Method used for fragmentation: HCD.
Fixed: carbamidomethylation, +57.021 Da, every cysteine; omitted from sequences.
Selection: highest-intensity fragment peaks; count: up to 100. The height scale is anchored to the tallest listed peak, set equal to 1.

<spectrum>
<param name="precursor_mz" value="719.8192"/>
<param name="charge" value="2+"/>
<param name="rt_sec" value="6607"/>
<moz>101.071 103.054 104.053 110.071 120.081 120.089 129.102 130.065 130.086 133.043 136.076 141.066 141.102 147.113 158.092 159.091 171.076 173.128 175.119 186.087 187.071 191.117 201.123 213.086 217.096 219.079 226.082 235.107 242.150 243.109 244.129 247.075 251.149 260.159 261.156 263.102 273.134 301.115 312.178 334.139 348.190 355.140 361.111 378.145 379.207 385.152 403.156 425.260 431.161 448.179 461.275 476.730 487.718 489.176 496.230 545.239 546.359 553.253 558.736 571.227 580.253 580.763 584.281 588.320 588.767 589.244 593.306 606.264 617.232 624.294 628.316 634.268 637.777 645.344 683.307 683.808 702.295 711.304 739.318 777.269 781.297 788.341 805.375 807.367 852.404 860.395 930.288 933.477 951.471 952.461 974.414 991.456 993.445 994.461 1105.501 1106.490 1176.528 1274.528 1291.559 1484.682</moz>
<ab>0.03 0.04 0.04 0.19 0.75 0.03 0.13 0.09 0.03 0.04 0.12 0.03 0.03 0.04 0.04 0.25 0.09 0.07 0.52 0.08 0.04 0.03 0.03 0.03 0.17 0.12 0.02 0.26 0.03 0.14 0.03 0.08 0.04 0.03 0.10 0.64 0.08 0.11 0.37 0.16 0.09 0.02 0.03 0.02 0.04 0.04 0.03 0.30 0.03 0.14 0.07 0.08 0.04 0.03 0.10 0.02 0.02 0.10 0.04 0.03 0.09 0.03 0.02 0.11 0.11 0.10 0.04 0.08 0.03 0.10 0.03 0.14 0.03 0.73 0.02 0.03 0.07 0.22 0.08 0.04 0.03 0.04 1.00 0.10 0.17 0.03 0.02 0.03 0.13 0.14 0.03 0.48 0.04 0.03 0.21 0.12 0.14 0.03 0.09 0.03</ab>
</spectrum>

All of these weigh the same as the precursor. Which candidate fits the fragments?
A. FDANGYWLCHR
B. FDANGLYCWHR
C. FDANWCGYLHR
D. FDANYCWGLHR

Which one? C, FDANWCGYLHR.

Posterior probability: 0.99
Matched peaks: 110.071 is H immonium | 120.081 is F immonium | 133.043 is C(cam) immonium | 136.076 is Y immonium | 158.092 is y1-NH3 | 159.091 is W immonium | 175.119 is y1 | 186.087 is AN internal | 187.071 is DA internal | 235.107 is a2 | 251.149 is LH internal | 263.102 is b2 | 301.115 is DAN internal | 312.178 is y2 | 334.139 is b3 | 425.260 is y3 | 431.161 is b4-NH3 | 448.179 is b4 | 487.718 is y7-NH3^2+ | 496.230 is y7^2+ | 553.253 is y8^2+ | 580.253 is y9-NH3^2+ | 588.320 is y4 | 588.767 is y9^2+ | 606.264 is a5 | 617.232 is b5-NH3 | 628.316 is y5-NH3 | 634.268 is b5 | 637.777 is y10-NH3^2+ | 645.344 is y5 | 711.304 is p-NH3^2+ | 777.269 is b6-NH3 | 788.341 is y6-NH3 | 805.375 is y6 | 974.414 is y7-NH3 | 991.456 is y7 | 1105.501 is y8 | 1176.528 is y9 | 1274.528 is y10-NH3 | 1291.559 is y10